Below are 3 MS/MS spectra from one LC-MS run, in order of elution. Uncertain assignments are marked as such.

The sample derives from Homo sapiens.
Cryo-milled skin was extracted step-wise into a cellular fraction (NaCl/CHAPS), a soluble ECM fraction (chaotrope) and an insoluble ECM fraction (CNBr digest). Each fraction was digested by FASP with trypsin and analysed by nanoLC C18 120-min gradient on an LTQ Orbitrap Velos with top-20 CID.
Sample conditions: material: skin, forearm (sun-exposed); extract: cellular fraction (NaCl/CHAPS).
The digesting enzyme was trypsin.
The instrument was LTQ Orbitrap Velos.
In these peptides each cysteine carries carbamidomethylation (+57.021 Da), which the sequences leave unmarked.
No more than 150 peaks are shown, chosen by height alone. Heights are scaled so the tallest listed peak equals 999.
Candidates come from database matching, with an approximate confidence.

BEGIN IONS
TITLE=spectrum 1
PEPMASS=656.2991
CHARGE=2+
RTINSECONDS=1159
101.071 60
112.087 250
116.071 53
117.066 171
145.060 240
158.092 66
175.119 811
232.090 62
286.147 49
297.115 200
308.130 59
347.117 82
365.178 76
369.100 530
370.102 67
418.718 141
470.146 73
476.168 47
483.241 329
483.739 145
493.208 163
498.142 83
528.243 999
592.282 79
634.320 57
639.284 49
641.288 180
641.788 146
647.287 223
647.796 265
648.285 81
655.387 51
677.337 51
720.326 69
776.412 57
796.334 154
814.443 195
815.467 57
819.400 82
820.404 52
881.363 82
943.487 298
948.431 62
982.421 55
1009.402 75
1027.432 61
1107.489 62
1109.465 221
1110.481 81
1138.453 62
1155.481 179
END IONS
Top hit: SGSDEVQVGQQR plus a sodium ion in place of a proton (+21.982 Da), site not determined - 90%
What each peak is:
immonium Q: 101.071
immonium R-NH3: 112.087
a2+: 117.066
b2+: 145.060
y1-NH3+: 158.092
y1+: 175.119
b3+: 232.090
y2-NH3+: 286.147
b4+: 369.100
b4+ isotope: 370.102
a5+: 470.146
b5+: 498.142
prec-H2O++: 647.287
prec-NH3++: 647.796
y7+: 814.443
b9+: 881.363
y8+: 943.487
b10+: 1009.402

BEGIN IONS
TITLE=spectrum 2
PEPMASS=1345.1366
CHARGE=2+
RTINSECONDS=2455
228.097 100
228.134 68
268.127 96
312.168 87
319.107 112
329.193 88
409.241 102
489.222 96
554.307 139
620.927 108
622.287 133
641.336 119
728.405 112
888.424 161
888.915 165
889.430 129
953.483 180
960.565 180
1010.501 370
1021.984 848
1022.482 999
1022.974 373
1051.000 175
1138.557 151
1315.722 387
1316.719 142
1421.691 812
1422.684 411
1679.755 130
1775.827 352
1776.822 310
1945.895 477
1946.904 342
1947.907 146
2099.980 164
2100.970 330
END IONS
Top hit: GFSGLQGPP[Oxidation]GPP[Oxidation]GSPGEQGPSGASGPAGPR - 35%
What each peak is:
int(GPP[Oxidation]): 268.127
y3-NH3+: 312.168
y3+: 329.193
y6+: 554.307
y7+: 641.336
y20++: 888.424
y11+: 953.483
y12+: 1010.501
y23++: 1021.984
y23++ isotope: 1022.482
y13+: 1138.557
y16+: 1421.691
y16+ isotope: 1422.684
b18+: 1679.755
y20+: 1775.827
y20+ isotope: 1776.822
y22+: 1945.895
y22+ isotope: 1946.904
y22+ 2nd isotope: 1947.907
y24+: 2099.980
y24+ isotope: 2100.970

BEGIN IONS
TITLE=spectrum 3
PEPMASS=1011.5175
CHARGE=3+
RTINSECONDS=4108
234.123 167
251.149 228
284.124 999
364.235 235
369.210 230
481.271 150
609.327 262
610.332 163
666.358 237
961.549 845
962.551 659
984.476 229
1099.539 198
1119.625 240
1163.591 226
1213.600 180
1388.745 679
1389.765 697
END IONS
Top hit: IHLSFDVDGLDPSFTPATGTPVVGGLTYR - 90%
PTMs: none
Calculated monoisotopic mass: 3031.5291 Da
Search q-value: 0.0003
Order taken from the database: I1-H2, S4-G9, L10-T15, P16-T18, G19-T20, P21-V23, G25-R29
What each peak is:
b2+: 251.149
b3+: 364.235
y9++: 481.271
y5+: 609.327
y5+ isotope: 610.332
y6+: 666.358
y9+: 961.549
y9+ isotope: 962.551
b9+: 984.476
y11+: 1119.625
y14+: 1388.745